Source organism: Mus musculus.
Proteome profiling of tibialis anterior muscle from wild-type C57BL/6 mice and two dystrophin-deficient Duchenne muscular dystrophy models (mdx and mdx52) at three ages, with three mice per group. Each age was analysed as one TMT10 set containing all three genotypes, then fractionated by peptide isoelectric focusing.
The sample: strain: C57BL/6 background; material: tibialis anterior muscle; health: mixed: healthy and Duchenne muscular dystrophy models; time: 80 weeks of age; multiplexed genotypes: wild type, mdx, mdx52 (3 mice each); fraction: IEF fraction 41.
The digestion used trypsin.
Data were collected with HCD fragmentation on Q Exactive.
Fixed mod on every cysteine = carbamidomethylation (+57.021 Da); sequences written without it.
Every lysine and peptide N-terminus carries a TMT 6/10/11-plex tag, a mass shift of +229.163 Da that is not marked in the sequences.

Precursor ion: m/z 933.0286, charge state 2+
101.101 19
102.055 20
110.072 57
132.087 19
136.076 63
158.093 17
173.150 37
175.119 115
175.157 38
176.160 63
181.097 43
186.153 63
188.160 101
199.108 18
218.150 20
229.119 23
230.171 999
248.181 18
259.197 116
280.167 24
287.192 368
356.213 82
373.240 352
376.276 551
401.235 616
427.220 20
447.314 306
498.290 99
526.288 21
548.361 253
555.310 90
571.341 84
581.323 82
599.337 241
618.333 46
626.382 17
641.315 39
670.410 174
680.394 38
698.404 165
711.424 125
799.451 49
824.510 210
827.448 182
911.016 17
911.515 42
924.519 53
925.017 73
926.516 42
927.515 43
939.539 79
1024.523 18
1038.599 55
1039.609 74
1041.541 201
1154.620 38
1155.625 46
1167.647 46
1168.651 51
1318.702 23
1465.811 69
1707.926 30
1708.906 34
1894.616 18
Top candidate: GNPTVEVDLYTAK
How sure: 0.99
Matched intensity: 84%; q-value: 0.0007; Order taken from the database: none
Fragment ions:
y1	376.276
y2	447.314
y3	548.361
y4	711.424
y5	824.510
y6	939.539
y7	1038.599
y8	1167.647
b1	287.192
b2	401.235
b3	498.290
b4	599.337
b5	698.404
b6	827.448
b7	926.516
b8	1041.541
b9	1154.620
b4-H2O	581.323
b5-H2O	680.394
b8-NH3	1024.523
a1	259.197
a2	373.240
a4	571.341
a5	670.410
a6	799.451
precursor-NH3 2+	924.519
int. PT-H2O	181.097
int. PT	199.108
int. VE	229.119
int. PTVE	427.220
int. PTVEV	526.288
int. PTVEVD	641.315
imm. E	102.055
imm. Y	136.076
intact tag	230.171
precursor-NH3 2+ isotope	925.017
b7 isotope	927.515
b9 isotope	1155.625
y8 isotope	1168.651